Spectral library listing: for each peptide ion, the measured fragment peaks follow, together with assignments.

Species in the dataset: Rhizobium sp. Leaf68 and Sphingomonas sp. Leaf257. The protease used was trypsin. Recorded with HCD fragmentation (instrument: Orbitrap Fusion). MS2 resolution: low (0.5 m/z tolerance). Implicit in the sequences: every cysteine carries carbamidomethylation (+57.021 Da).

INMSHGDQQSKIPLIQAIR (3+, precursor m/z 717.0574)
129.10 310
175.09 79 y1
183.10 89
187.13 445
215.13 144
216.13 116
228.10 166 b2
330.17 100
340.18 215
341.18 99
405.87 392 y7++
484.26 78
501.28 99
521.33 91
522.37 82
523.33 84
552.89 122
555.08 87
587.28 140
589.28 79
596.30 106
600.39 120 y5
604.94 95 b11-H2O++
605.99 88
614.02 212 b11++
636.15 91
641.42 147
656.58 140
661.63 185
670.55 390 b12++
681.25 86
689.92 92
691.11 149
698.78 228
702.13 88
708.22 101
720.43 260
755.71 95 y13++
774.31 80
781.00 170
782.30 231
784.15 207 y14++
792.42 90 y7-H2O
795.68 90
810.51 999 y7
811.47 371 y7 M+1
812.35 96
822.10 108
829.72 114
831.87 98 b15++
838.64 180
839.39 88
852.60 126 y15++
860.94 146
886.73 80
896.32 231 y16++ or b16++
898.47 106
904.94 90
923.62 124 y8
961.58 100 y17++
968.65 132
985.53 97
1011.41 85 b9
1018.71 105 y18++
Posterior probability: 0.99

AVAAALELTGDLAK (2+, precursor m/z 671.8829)
129.12 80 y1-H2O
130.05 70
143.14 970 a2
147.15 107 y1
169.10 145
171.08 983 b2
185.13 126
197.07 198
211.20 71
214.14 349 a3
218.15 185 y2
242.10 999 b3
243.12 102
256.14 86
268.18 183
270.18 74
285.18 624 a4
286.15 94
299.20 124
313.17 575 b4
314.14 100
327.18 203
331.23 202 y3
339.21 205
341.23 103
355.17 88
356.18 225 a5
357.22 98
381.19 94
384.20 450 b5
385.15 88 b5 M+1
398.25 256
426.27 165
446.27 145 y4
452.35 125
456.28 132
469.35 108 a6
481.08 80
497.32 207 b6
498.24 107
503.25 468 y5
527.24 80
558.29 71
604.36 616 y6
626.38 111 b7
640.42 81
700.33 78 y7-NH3
717.42 699 y7
718.46 140 y7 M+1
741.31 91
815.50 118
816.50 241
817.65 95
818.44 101
828.57 191
846.46 911 y8
847.49 184 y8 M+1
959.61 677 y9
960.59 167 y9 M+1
987.64 75
1030.57 482 y10
1031.72 151 y10 M+1
1101.67 226 y11
1172.63 71 y12
Posterior probability: 0.99

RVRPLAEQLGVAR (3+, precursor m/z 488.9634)
120.07 81
129.11 184
130.10 77
157.08 131 y1-H2O
158.16 78
175.13 193 y1
185.21 66
187.11 437
215.16 84
229.12 64 y2-NH3
246.35 86
258.16 55
303.20 52
311.79 50
338.50 59
353.24 80
368.32 66
369.29 55
381.37 54
389.20 71
395.43 195
402.22 205 y4
403.39 78 y4 M+1
410.35 135
411.54 241
412.38 120
427.16 55
428.14 999
429.32 395
446.36 62
469.36 84
474.94 65
476.00 150 b8++
483.49 479
484.24 50
485.29 51
486.70 219
492.27 123 b4-NH3
503.31 84
515.41 78 y5
532.70 134 b9++
544.46 115
561.05 387 b10++
568.45 87
577.43 78
592.94 554
593.92 71
596.52 154 y11-H2O++
605.38 95 y11++ or b5-NH3
610.17 94
610.99 196
616.32 70
626.38 52
632.28 88
641.50 258
643.44 86 y6
646.06 147 b12++ or y12-H2O++
646.91 59
655.09 144 y12++
676.52 71
703.62 253
763.42 375
764.46 54
805.47 58
Posterior probability: 0.99

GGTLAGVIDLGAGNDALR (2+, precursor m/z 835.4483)
129.10 183
136.12 239
147.19 185
175.11 238 y1
185.16 261
198.09 216 b3-H2O
216.02 293 b3
254.19 160
269.20 181
283.15 163
311.22 294 b4-H2O
326.55 227
329.13 177 b4
341.15 249 y3-H2O
354.19 333
355.22 309
359.23 402 y3
372.17 322 a5
382.23 356 b5-H2O
383.29 241
396.15 172
400.12 287 b5
429.20 202 a6
439.25 351 b6-H2O
440.11 282
445.53 198
454.19 422
457.25 171 b6
470.30 168
495.18 181
510.20 333
523.09 199
525.35 197
528.41 196 a7
538.33 883 b7-H2O
552.21 165
556.39 285 b7
557.89 176 y11++
567.11 202
588.52 227 y5
606.73 189
612.78 204
628.00 190
642.32 167
645.43 580 y6
651.32 200 b8-H2O
659.45 201
680.41 158
690.06 313
716.26 321 y7
768.91 190
771.59 186
773.47 999 y8
774.33 242 y8 M+1
793.41 167
816.47 240
817.42 338
826.48 190 p-H2O++
886.43 520 y9
985.51 157
1001.46 985 y10
1002.51 363 y10 M+1
1036.42 156
1114.55 379 y11
Posterior probability: 0.99

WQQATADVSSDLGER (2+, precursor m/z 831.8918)
136.07 162
159.08 999
170.01 293
175.16 143 y1
204.10 296
285.01 130
298.14 701 b2-NH3
299.07 209
311.07 133
315.12 818 b2
316.05 113
338.94 127
355.05 157
361.25 120 y3
376.18 116
397.99 160
409.13 186
426.19 121 b3-NH3
443.24 244 b3
469.14 123
474.20 370 y4
524.37 166
536.16 196
585.54 134
588.41 130
598.17 115 b5-NH3
600.58 116
609.38 138
625.53 137
638.83 159
650.16 127
651.34 159
656.72 204
663.48 136
666.08 432
668.23 183 b6-H2O
672.68 117
676.34 277 y6
677.30 139 y6 M+1
679.54 137
683.24 165
684.20 128
686.86 440
691.64 239
697.96 128
701.57 140
705.80 144
712.17 225
726.72 157
729.87 151
733.66 118
744.93 116
746.03 118
763.35 575 y7
814.53 323
823.76 178
862.64 378 y8
880.49 148
922.38 114
977.45 424 y9
1000.45 129
1048.37 265 y10
1074.93 126
1149.60 250 y11
Posterior probability: 0.99

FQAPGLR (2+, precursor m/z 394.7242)
115.01 13
120.11 999
120.98 26
129.11 24
130.12 12
131.11 39
136.09 22
141.04 16
143.15 12
154.09 15
155.07 43
157.10 13
158.07 27 y1-NH3
165.07 393
169.05 13
172.09 21
175.11 149 y1
182.05 17
183.12 11
186.12 27
187.14 15
200.10 11
214.11 14
217.07 11
221.69 115 y4++
228.17 13
242.08 85
248.09 11
255.16 11
259.07 131 b2-NH3
268.20 41
271.18 11
276.08 255 b2
277.01 18
285.21 23
288.14 13
310.18 15
311.19 31
312.21 75
328.21 18
339.20 21
345.18 43 y3
347.24 44 b3
364.52 13
382.22 19
385.89 13
408.24 12
424.35 13
425.27 127 y4-NH3
442.26 526 y4
443.24 43 y4 M+1
453.27 11
478.32 21
479.23 14
495.30 72 y5-H2O
496.26 60
513.33 681 y5
514.32 58 y5 M+1
572.43 11
623.42 18
624.38 175 y6-NH3
625.38 26 y6-NH3 M+1
641.37 79 y6
642.23 10 y6 M+1
Posterior probability: 0.99